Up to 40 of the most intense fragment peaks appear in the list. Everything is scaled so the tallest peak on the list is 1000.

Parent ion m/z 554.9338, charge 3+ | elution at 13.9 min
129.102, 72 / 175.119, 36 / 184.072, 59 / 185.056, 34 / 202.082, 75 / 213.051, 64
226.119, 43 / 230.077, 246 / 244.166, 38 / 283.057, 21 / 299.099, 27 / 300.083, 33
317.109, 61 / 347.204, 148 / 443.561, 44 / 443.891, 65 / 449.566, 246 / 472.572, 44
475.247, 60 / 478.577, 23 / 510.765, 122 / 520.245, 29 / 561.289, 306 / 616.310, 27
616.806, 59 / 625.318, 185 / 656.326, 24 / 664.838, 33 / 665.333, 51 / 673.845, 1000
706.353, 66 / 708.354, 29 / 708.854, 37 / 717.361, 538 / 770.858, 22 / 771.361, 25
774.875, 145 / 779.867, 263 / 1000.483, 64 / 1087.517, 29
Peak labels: [(175.119, "y1"), (347.204, "y3"), (706.353, "y6"), (475.247, "y8++"), (510.765, "y9++"), (561.289, "y10++"), (625.318, "y11++"), (673.845, "y12++"), (449.566, "y12+++"), (717.361, "y13++"), (478.577, "y13+++"), (774.875, "y14++"), (230.077, "b2"), (317.109, "b3"), (616.310, "y11-H2O++"), (616.806, "y11-NH3++"), (664.838, "y12-H2O++"), (665.333, "y12-NH3++"), (708.354, "y13-H2O++"), (708.854, "y13-NH3++"), (213.051, "b2-NH3"), (299.099, "b3-H2O"), (300.083, "b3-NH3"), (202.082, "a2"), (226.119, "internal PQ")]
Match: NDSPQTASRPFDATR
Posterior probability: 99%
Mods: none
Formula: C68H107N23O26
Monoisotopic mass: 1661.7758 Da
Mass error: +2.3 ppm
Matched intensity: 81%
Cleavages seen: 10 of 14
Taxon: Cellulophaga lytica
Precursor neutral mass: 1661.780 Da

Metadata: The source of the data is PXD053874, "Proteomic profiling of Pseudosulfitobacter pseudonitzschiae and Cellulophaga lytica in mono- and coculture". Species listed for the study: Cellulophaga lytica and Pseudosulfitobacter pseudonitzschiae. Sample details: material: cells from agar colonies; medium: RMAR agar (1.2% agar). Protein digestion was performed with trypsin. Acquisition: HCD on Orbitrap Exploris 480.